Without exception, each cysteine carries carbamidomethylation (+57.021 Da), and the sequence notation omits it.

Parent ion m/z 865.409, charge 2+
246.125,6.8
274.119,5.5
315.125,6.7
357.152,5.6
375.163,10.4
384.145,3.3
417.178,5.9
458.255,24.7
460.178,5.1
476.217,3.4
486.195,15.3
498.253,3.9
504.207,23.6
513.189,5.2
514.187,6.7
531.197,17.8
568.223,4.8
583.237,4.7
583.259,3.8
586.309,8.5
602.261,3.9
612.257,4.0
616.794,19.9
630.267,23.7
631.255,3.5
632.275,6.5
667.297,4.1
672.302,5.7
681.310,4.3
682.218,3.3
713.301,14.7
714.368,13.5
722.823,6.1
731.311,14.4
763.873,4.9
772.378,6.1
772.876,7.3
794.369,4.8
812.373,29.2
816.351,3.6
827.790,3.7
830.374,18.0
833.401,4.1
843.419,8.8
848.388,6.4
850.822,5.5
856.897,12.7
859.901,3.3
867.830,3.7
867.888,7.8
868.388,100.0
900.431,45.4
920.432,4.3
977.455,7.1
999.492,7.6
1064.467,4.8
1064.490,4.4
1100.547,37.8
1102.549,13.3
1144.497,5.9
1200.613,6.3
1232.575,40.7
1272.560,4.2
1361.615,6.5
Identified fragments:
315.13 → b3
458.26 → y4
513.19 → b5-H2O
531.20 → b5
586.31 → y5
612.26 → b6-H2O
630.27 → b6
713.30 → b7-H2O
714.37 → y6
731.31 → b7
763.87 → y14-NH3^2+
772.38 → y14^2+
772.88 → y14^2+ iso1
812.37 → b8-H2O
830.37 → b8
843.42 → y7
856.90 → precursor-NH3^2+
900.43 → y8
999.49 → y9
1100.55 → y10
1144.50 → b11
1272.56 → b12
Ranking:
1. GEQTDVTVGEQQPVDK, probability 99%
Modified residues: none; Molecular formula: C71H116N20O30; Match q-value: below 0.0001

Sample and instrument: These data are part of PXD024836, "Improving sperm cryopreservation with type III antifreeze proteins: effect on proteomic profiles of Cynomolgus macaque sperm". Sample conditions: organism: Macaca fascicularis; material: sperm. Proteins were subjected to digestion with trypsin. Instrument = timsTOF Pro.